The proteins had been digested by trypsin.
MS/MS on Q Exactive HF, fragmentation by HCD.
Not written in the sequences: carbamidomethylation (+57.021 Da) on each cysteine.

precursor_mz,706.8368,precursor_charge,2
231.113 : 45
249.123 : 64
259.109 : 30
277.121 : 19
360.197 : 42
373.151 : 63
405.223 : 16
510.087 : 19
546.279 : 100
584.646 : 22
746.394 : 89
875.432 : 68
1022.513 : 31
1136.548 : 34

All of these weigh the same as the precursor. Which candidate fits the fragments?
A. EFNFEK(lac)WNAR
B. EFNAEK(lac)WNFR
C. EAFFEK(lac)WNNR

The answer is A. Match counts for b and y ions: 7 for A, 3 for B and 0 for C.

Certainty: good
Explained peaks: a2 = 249.123; b2-H2O = 259.109; b2 = 277.121; y3 = 360.197; b3-H2O = 373.151; y4 = 546.279; y5 = 746.394; y6 = 875.432; y7 = 1022.513; y8 = 1136.548